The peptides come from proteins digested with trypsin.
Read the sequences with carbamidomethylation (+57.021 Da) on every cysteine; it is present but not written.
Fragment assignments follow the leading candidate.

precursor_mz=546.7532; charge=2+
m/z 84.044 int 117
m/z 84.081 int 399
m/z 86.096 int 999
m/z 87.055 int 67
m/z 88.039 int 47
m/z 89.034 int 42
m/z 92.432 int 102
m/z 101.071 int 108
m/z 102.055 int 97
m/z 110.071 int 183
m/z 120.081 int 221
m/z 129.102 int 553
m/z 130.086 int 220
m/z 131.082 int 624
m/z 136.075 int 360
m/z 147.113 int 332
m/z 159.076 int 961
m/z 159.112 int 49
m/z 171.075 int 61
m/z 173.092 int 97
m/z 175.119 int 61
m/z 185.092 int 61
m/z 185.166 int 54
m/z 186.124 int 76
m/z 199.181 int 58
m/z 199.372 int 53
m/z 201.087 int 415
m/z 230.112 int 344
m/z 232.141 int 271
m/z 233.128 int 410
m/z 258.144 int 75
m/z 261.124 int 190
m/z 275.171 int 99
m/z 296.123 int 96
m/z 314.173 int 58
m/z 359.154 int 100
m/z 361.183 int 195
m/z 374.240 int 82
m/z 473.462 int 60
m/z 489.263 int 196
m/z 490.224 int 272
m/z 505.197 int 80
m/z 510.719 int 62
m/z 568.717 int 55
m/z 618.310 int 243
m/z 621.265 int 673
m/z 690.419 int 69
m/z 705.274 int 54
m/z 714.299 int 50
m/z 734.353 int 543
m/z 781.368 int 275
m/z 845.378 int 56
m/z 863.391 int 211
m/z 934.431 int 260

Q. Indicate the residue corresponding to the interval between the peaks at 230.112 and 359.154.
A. The two peaks differ by 129.042; this matches glutamate (E), residue mass 129.043.

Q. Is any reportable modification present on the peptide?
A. Yes, namely deamidation on Q7.

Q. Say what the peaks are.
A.
86.10 → imm. L/I
159.08 → b2
621.27 → y5
131.08 → a2
734.35 → y6
201.09 → AE internal
230.11 → b3
490.22 → y4
232.14 → y2
934.43 → y8
863.39 → y7
361.18 → y3
84.04 → imm. E-H2O
359.15 → b4
102.06 → imm. E
173.09 → AE-CO internal
175.12 → y1
314.17 → AEL internal
845.38 → y7-H2O

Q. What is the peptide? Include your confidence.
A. SAAELMQ[Deamidated]EGR
How sure: 0.99

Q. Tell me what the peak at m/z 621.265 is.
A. At m/z 621.265 the ion is y5, which denotes the last 5 residues (MQEGR), charge 1+.